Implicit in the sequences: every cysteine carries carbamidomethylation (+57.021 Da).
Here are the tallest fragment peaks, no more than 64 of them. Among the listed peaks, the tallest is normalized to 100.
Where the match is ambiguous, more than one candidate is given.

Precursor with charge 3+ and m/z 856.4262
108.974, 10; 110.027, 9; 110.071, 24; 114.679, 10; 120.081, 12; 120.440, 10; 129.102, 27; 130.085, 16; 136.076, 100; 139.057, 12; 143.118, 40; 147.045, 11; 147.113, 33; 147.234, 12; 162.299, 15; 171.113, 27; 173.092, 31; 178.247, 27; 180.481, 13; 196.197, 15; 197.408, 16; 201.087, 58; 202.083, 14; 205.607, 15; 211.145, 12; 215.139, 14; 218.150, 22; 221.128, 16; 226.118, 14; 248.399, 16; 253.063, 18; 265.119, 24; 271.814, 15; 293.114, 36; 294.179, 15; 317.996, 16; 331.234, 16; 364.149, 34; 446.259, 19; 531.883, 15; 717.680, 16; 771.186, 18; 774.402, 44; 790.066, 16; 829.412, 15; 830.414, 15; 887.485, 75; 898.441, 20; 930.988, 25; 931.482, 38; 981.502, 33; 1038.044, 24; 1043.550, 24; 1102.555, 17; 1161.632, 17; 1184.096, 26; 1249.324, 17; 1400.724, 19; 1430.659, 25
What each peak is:
147.113 y1
218.150 y2
331.234 y3
446.259 y4
774.402 y7
887.485 y8
981.502 y17++
1038.044 y18++
1102.555 y19++
1184.096 y20++
201.087 b2
364.149 b3
1430.659 b12
129.102 y1-H2O
130.085 y1-NH3
173.092 a2
215.139 internal-LT
265.119 internal-EY-CO
293.114 internal-EY
110.071 imm H
120.081 imm F
136.076 imm Y
Candidate: AEYELTFADKFDHIIVNDDLAK, 99%
Modifications: none | Monoisotopic mass: 2566.2591 Da | Precursor error: -0.9 ppm | Share of listed intensity explained: 53% | Bonds covered: 11 of 21 | Species: Prevotella intermedia | Neutral mass: 2566.257 Da

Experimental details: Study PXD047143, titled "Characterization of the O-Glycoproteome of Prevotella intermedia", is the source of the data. Sample source (organism): Prevotella intermedia ATCC 25611 = DSM 20706. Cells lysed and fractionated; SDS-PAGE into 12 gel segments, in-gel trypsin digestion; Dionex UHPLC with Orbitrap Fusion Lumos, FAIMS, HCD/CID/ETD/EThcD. Sample details: strain: ATCC 25611. Protease: trypsin. Data acquired on Orbitrap Fusion Lumos.